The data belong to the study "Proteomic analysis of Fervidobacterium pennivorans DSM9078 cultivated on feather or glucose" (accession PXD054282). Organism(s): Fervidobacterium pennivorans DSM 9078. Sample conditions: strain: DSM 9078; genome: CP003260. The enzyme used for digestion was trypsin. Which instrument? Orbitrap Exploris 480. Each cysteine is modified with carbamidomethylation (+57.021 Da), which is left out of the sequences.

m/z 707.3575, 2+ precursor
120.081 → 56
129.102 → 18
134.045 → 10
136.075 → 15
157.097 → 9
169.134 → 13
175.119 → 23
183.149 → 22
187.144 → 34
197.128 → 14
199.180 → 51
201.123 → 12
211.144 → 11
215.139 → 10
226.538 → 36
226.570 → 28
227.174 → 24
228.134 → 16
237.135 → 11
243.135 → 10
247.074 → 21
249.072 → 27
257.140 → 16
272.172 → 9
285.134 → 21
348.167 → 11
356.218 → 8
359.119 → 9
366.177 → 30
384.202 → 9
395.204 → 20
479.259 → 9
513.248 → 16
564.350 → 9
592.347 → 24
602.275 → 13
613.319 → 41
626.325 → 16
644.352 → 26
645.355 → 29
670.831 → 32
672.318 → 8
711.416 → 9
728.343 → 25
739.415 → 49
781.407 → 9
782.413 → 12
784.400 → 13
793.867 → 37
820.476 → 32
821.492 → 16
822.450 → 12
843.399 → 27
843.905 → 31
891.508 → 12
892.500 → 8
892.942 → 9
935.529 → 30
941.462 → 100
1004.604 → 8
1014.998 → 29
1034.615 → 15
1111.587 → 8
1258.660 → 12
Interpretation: ILEVHFPVVMDD
Probability: 0.99
Mods: none
Error: -0.4 ppm
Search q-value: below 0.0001
Organism: Fervidobacterium pennivorans
Observed mass: 1412.700 Da
Specificity: one end was not made by the enzyme
Ion assignments:
134.045 → y1+
249.072 → y2+
227.174 → b2+
356.218 → b3+
592.347 → b5+
739.415 → b6+
935.529 → b8+
1034.615 → b9+
199.180 → a2+
564.350 → a5+
711.416 → a6+
348.167 → int. EVH-H2O
366.177 → int. EVH
384.202 → int. VHF
479.259 → int. LEVH
513.248 → int. EVHF
120.081 → imm(F)